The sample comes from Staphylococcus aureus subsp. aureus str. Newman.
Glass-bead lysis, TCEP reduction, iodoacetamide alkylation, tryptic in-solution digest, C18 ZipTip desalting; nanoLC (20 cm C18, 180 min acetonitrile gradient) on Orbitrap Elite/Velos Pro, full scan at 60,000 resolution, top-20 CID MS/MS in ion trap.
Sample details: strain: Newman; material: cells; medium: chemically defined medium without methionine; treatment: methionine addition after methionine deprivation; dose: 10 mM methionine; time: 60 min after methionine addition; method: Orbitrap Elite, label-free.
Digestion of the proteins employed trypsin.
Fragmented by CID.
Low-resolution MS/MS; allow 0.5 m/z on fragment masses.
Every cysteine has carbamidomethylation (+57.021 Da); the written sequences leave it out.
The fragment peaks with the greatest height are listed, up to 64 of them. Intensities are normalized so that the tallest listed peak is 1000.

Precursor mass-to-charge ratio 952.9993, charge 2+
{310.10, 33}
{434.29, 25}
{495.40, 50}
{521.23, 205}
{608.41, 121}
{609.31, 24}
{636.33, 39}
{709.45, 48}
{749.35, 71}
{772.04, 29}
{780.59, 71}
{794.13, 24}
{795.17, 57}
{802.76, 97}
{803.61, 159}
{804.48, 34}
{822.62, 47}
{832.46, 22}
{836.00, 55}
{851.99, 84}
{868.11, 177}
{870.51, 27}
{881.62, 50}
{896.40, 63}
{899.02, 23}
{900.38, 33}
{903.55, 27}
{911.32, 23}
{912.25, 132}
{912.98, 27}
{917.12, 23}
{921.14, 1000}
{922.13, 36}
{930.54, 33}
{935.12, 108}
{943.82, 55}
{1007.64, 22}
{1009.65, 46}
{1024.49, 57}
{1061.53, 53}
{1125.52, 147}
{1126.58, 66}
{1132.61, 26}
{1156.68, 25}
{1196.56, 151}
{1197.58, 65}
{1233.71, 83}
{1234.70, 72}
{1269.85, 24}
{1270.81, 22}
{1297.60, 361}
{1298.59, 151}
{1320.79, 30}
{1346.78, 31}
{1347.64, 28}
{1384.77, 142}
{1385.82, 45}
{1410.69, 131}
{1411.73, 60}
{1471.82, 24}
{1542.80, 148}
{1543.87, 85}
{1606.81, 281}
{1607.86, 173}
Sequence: LGKPVITATQM[+15.9949]LDSMQR
Posterior probability: 99%
Formula: C80H141N23O26S2; Calculated mass: 1903.9860 Da; Error: -1.0 ppm; Explained intensity: 51%; Bond coverage: 12 of 16; Taxon: Staphylococcus aureus
Identified fragments: 434.29 is y3; 521.23 is y4; 636.33 is y5; 749.35 is y6; 896.40 is y7; 1024.49 is y8; 1125.52 is y9; 1196.56 is y10; 1297.60 is y11; 1410.69 is y12; 1606.81 is y14; 868.11 is y15²⁺; 495.40 is b5; 608.41 is b6; 709.45 is b7; 780.59 is b8; 881.62 is b9; 1009.65 is b10; 1156.68 is b11; 1269.85 is b12; 1384.77 is b13; 1471.82 is b14; 609.31 is b6 isotope; 1126.58 is y9 isotope; 1197.58 is y10 isotope; 1270.81 is b12 isotope; 1298.59 is y11 isotope; 1385.82 is b13 isotope; 1411.73 is y12 isotope; 1607.86 is y14 isotope